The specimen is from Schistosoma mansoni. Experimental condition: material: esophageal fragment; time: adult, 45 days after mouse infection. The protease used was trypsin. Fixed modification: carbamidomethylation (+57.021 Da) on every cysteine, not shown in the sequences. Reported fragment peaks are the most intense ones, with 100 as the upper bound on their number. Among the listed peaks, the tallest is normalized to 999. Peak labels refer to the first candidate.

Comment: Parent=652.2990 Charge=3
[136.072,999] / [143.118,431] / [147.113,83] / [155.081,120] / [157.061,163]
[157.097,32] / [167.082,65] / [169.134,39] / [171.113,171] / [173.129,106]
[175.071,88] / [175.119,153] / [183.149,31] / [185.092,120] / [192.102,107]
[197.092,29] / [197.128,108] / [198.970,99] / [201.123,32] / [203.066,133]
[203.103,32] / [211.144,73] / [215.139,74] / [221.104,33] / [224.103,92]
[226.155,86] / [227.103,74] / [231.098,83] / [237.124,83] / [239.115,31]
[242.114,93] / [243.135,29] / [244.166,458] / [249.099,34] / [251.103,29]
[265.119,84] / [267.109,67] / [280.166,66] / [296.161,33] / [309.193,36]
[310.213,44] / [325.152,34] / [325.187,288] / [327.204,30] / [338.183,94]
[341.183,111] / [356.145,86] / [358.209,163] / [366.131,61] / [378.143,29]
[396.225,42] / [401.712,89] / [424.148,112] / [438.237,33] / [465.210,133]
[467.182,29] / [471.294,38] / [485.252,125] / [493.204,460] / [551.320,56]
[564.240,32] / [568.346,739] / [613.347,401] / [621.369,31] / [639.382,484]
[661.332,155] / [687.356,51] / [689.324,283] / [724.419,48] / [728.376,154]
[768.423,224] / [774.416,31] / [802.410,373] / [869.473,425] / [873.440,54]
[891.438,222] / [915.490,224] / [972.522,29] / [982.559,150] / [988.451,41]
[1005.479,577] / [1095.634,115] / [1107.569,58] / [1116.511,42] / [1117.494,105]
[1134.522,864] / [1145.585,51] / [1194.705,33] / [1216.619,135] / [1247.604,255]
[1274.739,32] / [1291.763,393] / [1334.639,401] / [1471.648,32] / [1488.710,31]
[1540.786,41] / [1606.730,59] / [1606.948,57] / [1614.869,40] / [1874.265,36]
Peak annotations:
a2 175.071
y1 175.119
b2 203.066
int GPS-H2O 224.103
int GPS 242.114
y2 338.183
b3 366.131
b4 467.182
y3 485.252
y4 613.347
y5 728.376
y6 891.438
y7-NH3 988.451
y7 1005.479
y8-H2O 1116.511
y8-NH3 1117.494
y8 1134.522
y9 1247.604
y10 1334.639
y12 1488.710
Best match: SDYTGPSIENYDKFYR (prob. 99%)
Formula: C88H123N21O30
Precursor error: +0.4 ppm
Share of listed intensity explained: 28%
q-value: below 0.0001
Order not shown by the fragments: S1-D2, G5-P6
Likely also present: VAPEEHPVLLTEAPLNPK, charge 3, m/z 652.03; its peaks: y1 147.113, b2 171.113, y2 244.166, y3 358.209, y4 471.294, y5 568.346, y6 639.382, y7 768.423, y8 869.473, b9 972.522, y9 982.559, y11 1194.705, y12 1291.763